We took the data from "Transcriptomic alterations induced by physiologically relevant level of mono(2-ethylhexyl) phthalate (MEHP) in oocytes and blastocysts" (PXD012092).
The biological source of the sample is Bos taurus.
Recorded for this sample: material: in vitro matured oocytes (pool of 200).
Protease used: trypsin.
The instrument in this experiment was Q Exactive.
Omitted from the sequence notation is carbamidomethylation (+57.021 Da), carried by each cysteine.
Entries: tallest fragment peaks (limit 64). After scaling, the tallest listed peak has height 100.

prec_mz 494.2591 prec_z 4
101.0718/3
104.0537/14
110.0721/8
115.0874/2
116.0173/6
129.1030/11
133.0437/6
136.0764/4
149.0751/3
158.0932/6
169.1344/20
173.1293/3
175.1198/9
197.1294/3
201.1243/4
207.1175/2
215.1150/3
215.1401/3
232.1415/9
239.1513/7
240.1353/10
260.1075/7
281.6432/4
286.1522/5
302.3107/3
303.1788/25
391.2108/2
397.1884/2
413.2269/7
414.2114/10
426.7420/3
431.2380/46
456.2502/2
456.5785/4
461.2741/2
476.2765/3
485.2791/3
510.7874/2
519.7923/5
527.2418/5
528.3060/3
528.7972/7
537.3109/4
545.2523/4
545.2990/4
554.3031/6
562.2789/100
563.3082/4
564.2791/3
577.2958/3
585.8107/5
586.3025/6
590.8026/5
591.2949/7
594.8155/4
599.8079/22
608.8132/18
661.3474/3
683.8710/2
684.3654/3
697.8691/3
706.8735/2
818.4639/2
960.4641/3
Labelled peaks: y1+ = 175.12 | y2+ = 232.14 | y3+ = 303.18 | y4+ = 431.24 | y5+ = 562.28 | y5++ = 281.64 | y6+ = 661.35 | b8++ = 485.28 | b9++ = 528.80 | b10++ = 608.81 | b12++ = 706.87 | y1-NH3+ = 158.09 | y2-NH3+ = 215.12 | y3-NH3+ = 286.15 | y4-H2O+ = 413.23 | y4-NH3+ = 414.21 | y5-NH3+ = 545.25 | b2-H2O+ = 239.15 | b2-NH3+ = 240.14 | b7-H2O++ = 426.74 | b8-H2O++ = 476.28 | b9-H2O++ = 519.79 | b10-H2O++ = 599.81 | b12-H2O++ = 697.87 | a1+ = 101.07 | internal-PV-CO = 169.13 | internal-TV-CO = 173.13 | internal-PV = 197.13 | internal-TV = 201.12 | internal-MQ = 260.11 | imm(M) = 104.05 | imm(H) = 110.07 | imm(C(cam)) = 133.04 | imm(Y) = 136.08
Interpretation: QKTVLYHVSCPVMQAGR
Conf.: 99%
Alternatives: -
Modified residues: only the fixed ones
Molecular formula: C85H140N26O24S2
Error: +4.9 ppm
Explained intensity: 77%
Bonds covered: 9 of 16
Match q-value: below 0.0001
Source protein: Zona pellucida sperm-binding protein 2 (ZP2, Q9BH10)
Location: 125-141
Measured neutral mass: 1973.007 Da
Residues the ladder does not order: Q1-V8